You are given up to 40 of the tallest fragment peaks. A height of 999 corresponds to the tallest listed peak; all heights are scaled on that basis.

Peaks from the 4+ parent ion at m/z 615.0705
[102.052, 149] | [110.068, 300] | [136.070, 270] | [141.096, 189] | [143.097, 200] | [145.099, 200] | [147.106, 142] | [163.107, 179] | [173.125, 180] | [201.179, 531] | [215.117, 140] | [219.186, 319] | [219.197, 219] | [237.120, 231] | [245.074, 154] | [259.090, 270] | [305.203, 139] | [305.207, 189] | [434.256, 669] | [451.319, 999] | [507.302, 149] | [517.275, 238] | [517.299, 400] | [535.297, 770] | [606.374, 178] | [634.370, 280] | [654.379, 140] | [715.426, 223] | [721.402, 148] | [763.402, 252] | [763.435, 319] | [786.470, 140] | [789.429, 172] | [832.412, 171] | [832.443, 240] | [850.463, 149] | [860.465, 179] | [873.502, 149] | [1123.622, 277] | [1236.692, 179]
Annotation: 451.319 y1 +K[iTRAQ8plex]; 715.426 y3 +TY; 786.470 y4 +A; 873.502 y5 +S; 434.256 b1 +[iTRAQ8plex]-E; 535.297 b2 +T; 634.370 b3 +V; 763.402 b4 +E; 850.463 b5 +S; 517.299 b2-H2O; 832.443 b5-H2O; 507.302 a2; 606.374 a3
Assignment: [iTRAQ8plex]-ETVESIDEQNLSATYK[iTRAQ8plex] with a sodium ion in place of a proton (+21.982 Da) (unlocalised)
Match probability: 90%
Species: Arachis hypogaea; Precursor neutral mass: 2456.253 Da

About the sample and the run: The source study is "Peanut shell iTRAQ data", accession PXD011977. The sample derives from Arachis hypogaea. Proteomic identification and quantitation of peanut shells under different treatment conditions. Samples were iTRAQ-labelled, pooled into two multiplexed sets, and each set was separated into high-pH reversed-phase fractions analysed by LC-MS/MS. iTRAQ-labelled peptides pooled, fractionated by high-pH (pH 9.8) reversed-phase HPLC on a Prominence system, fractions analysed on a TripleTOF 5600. Conditions of this sample: run type: fraction series; material: shell; extract: high-pH reversed-phase peptide fraction; itraq channels: mixed treatment conditions. Proteins were proteolysed with trypsin. Recorded on TripleTOF 5600.